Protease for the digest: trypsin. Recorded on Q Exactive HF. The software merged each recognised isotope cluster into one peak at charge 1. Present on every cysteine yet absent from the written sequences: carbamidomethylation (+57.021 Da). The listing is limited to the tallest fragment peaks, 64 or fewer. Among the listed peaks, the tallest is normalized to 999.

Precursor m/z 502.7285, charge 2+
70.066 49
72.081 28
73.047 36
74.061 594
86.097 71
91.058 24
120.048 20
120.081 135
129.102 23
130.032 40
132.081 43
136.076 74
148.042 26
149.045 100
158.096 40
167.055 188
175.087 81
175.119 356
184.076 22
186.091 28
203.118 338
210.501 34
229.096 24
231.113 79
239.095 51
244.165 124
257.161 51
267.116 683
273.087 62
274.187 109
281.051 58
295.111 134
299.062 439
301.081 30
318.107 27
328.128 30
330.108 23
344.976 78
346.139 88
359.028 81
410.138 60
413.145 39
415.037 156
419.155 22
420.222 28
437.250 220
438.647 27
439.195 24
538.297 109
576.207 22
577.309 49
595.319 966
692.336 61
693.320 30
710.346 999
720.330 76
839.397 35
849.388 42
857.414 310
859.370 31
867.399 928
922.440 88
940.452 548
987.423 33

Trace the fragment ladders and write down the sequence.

The precursor m/z of 502.7285 at charge 2+ translates to a neutral mass of 1003.442 Da.

The y series is read from the C-terminus and starts from water plus a proton (19.018):
y1 175.119: +156.101 = R
y2 274.187: +99.068 = V
y3 437.250: +163.063 = Y
y4 538.297: +101.047 = T
y5 595.319: +57.022 = G
y6 710.346: +115.027 = D
y7 857.414: +147.068 = F
Subtract the last y ion from the whole peptide (MH+): 147.04 = M(+15.99)

Take a proton (1.007) as the start and read the b series from the N-terminus:
b2 295.111: +294.104 = a mass that would fit F + M(+15.99), or M + Y
b3 410.138: +115.027 = D

M[Oxidation]FDGTYVR matches; calculated mass 1003.443 Da.

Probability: 99%
Peak identities:
- 72.081: imm V
- 74.061: imm T
- 120.048: a1
- 120.081: imm F
- 136.076: imm Y
- 175.119: y1
- 231.113: b2-CH4SO
- 257.161: y2-NH3
- 267.116: a2
- 274.187: y2
- 295.111: b2
- 346.139: b3-CH4SO
- 410.138: b3
- 420.222: y3-NH3
- 437.250: y3
- 538.297: y4
- 577.309: y5-H2O
- 595.319: y5
- 692.336: y6-H2O
- 693.320: y6-NH3
- 710.346: y6
- 839.397: y7-H2O
- 857.414: y7